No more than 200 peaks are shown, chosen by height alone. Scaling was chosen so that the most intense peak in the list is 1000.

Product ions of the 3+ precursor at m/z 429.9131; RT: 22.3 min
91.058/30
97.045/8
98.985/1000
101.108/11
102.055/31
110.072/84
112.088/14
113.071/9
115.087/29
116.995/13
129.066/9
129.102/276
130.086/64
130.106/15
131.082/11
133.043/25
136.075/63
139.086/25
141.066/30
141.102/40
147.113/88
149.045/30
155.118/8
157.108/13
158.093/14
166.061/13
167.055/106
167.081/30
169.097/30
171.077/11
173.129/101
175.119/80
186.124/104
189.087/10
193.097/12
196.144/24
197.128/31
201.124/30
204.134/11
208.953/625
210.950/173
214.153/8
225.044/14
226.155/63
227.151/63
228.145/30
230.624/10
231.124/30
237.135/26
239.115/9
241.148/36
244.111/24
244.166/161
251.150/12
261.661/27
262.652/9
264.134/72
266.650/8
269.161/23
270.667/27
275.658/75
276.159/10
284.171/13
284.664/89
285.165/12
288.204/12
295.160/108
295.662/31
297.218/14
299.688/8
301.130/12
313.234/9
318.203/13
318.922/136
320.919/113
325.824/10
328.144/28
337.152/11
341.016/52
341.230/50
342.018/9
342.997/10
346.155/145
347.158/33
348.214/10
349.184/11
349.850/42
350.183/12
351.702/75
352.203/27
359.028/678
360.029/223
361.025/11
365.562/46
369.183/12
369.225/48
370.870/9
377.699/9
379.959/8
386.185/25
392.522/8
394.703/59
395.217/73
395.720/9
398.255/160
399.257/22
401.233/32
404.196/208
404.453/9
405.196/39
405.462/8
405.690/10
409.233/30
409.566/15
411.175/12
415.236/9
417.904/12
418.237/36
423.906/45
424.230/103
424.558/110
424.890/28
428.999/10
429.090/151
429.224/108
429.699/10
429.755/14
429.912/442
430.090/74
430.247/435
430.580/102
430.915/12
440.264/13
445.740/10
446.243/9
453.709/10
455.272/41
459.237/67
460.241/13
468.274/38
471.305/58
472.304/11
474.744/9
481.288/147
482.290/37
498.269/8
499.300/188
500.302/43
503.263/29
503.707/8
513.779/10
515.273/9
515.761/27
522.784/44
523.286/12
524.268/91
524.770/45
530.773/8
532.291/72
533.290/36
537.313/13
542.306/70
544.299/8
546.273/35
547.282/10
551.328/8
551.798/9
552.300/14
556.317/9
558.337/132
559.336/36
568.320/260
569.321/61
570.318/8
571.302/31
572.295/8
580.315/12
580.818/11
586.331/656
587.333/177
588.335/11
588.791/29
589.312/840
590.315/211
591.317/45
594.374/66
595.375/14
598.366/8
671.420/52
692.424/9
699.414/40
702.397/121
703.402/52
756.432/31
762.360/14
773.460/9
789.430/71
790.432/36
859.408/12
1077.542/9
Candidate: RALGTSIGKC(cam)PK (near certain, 99%)
Formula: C54H98N18O16S; Calculated monoisotopic mass: 1286.7129 Da; Matched intensity: 50%; Cleavages seen: 10 of 11; Protein match: Crooked neck-like protein 1 (CRNKL1, Q9BZJ0); Protein positions: 594-605; Protein's organism: Homo sapiens; Precursor neutral mass: 1286.717 Da
Assigned peaks:
589.31 y5+
586.33 b6+
429.91 precursor+++
430.25 precursor+++ isotope
129.10 y1-H2O+
568.32 b6-H2O+
590.32 y5+ isotope
404.20 y3+
499.30 b5+
587.33 b6+ isotope
244.17 y2+
398.26 b4+
481.29 b5-H2O+
346.16 int. GKC(cam)
558.34 a6+
702.40 y6+
295.16 y5++
430.58 precursor+++ 2nd isotope
284.66 b6-H2O++
147.11 y1+
351.70 y6++
395.22 y7++
532.29 y4+
789.43 y7+
459.24 int. IGKC(cam)
130.09 y1-NH3+
226.16 y2-H2O+
569.32 b6-H2O+ isotope
471.31 a5+
671.42 a7+
703.40 y6+ isotope
341.23 b3+
423.91 precursor-H2O+++
591.32 y5+ 2nd isotope
522.78 b10++
500.30 b5+ isotope
699.41 b7+
405.20 y3+ isotope
482.29 b5-H2O+ isotope
533.29 y4+ isotope
241.15 b5-H2O++
559.34 a6+ isotope
790.43 y7+ isotope
347.16 int. GKC(cam) isotope
756.43 b8+
295.66 y5++ isotope
228.15 b2+
352.20 y6++ isotope
386.19 y3-H2O+
133.04 Imm-C(cam)
399.26 b4+ isotope
130.11 y1-H2O+ isotope
112.09 Imm-R-NH3
460.24 int. IGKC(cam) isotope
285.17 b6-H2O++ isotope
430.92 precursor+++ 3rd isotope
523.29 b10++ isotope
588.34 b6+ 2nd isotope
101.11 Imm-K
513.78 b10-H2O++
445.74 y8++
395.72 y7++ isotope
313.23 a3+
446.24 y8++ isotope
266.65 y4++

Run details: Source organism: Homo sapiens. Recorded for this sample: strain: HEK293T; material: cells. Digestion was done with trypsin. The peptide ions were fragmented by HCD.